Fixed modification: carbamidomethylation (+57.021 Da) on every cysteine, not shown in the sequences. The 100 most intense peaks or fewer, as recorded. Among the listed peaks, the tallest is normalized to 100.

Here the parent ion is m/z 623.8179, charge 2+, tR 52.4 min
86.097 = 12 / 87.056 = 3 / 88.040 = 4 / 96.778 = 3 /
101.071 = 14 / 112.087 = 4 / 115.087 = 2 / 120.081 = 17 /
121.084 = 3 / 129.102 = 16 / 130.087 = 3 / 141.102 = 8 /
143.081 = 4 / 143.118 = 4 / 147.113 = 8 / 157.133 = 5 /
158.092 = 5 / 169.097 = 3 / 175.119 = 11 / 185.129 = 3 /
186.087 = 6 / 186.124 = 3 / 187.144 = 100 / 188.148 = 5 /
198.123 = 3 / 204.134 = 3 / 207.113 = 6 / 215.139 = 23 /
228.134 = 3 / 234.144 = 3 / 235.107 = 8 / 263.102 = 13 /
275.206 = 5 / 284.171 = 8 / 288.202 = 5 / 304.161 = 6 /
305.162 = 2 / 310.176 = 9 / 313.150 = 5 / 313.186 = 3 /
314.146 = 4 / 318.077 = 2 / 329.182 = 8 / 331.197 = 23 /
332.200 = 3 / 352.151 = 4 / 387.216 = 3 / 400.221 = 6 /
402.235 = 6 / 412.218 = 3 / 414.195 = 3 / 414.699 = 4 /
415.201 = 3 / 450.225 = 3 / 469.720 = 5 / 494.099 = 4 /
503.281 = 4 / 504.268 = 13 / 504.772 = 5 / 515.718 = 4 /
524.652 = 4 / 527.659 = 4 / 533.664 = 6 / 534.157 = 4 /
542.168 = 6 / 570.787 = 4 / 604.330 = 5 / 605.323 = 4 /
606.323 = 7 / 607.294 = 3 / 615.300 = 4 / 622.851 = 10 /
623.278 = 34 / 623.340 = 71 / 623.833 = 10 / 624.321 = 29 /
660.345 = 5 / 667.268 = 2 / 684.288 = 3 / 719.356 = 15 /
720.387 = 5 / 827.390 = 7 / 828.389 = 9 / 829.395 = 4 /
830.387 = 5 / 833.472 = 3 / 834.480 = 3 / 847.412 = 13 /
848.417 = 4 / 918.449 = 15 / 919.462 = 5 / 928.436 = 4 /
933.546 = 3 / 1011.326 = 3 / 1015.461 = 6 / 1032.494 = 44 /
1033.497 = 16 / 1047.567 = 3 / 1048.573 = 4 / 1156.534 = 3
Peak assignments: 147.113 (y1 +K), 234.144 (y2 +S), 331.197 (y3 +P), 402.235 (y4 +A), 503.281 (y5 +T), 604.330 (y6 +T), 719.356 (y7 +D), 847.412 (y8 +Q), 918.449 (y9 +A), 1032.494 (y10 +N), 215.139 (b2 +TI), 329.182 (b3 +N), 400.221 (b4 +A), 129.102 (y1-H2O), 130.087 (y1-NH3), 313.186 (y3-H2O), 830.387 (y8-NH3), 1015.461 (y10-NH3), 827.390 (b8-H2O), 187.144 (a2), 615.300 (precursor-NH3++), 141.102 (int AP-CO), 158.092 (int NA-CO), 169.097 (int AP), 186.087 (int NA), 228.134 (int IN), 314.146 (int NAQ), 86.097 (immonium L/I), 87.056 (immonium N), 88.040 (immonium D), 101.071 (immonium Q), 188.148 (a2 iso1), 332.200 (y3 iso1), 848.417 (y8 iso1), 1033.497 (y10 iso1)
Rank 1: TINAQDTTAPSK (prob. 99%)
Elemental formula: C51H87N15O21
Monoisotopic mass: 1245.6201 Da
Cleavages seen: 10 of 11
Neutral mass: 1245.621 Da
Cleavage: one end was not made by the enzyme
Residues whose order the peaks leave open: T1-I2

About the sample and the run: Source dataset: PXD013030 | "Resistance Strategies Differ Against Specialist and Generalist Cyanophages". Sample conditions: organism: Synechococcus; treatment: cyanophage infection. Digest: trypsin. Fragmentation was carried out by HCD, with Q Exactive as the instrument.